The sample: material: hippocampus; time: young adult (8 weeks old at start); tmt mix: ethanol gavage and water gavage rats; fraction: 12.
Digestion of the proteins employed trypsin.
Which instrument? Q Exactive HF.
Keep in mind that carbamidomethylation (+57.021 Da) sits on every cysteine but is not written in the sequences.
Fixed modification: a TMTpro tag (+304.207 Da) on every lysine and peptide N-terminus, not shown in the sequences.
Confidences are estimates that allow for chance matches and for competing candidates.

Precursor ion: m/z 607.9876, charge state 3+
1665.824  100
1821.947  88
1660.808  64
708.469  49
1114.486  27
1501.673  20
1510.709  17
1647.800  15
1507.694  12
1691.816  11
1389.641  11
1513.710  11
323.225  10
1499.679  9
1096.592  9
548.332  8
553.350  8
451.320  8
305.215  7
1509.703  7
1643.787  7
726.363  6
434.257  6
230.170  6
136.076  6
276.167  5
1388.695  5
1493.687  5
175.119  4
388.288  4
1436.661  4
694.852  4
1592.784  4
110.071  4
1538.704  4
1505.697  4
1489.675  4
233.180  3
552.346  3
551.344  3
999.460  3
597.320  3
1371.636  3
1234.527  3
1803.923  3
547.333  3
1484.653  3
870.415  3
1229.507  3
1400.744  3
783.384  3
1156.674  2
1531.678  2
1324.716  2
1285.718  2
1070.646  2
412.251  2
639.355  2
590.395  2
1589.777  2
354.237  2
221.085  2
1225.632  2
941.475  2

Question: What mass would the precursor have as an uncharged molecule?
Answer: 1820.941 Da [(m/z − 1.00728) × 3].

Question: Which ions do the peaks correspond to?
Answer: parent+ at 1821.947, y3+ at 708.469, b7+ at 1114.486, y7+ at 1096.592, y1+ at 451.320, cleaved tag at 305.215, b3+ at 726.363, b1+ at 434.257, imm Y at 136.076, y9+ at 1388.695, y9++ at 694.852, b6+ at 999.460, b2+ at 597.320, b9+ at 1371.636, b5+ at 870.415, b4+ at 783.384, y4++ at 412.251, y2-NH3+ at 590.395, y8+ at 1225.632

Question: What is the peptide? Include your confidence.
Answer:
1) EYEGSEDTRK: 0.99

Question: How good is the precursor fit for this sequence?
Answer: Referenced to the computed m/z of 607.9873, the error is +0.4 ppm.

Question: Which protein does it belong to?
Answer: Angiomotin (Amot, A0A0G2JX94), residues 505 to 514.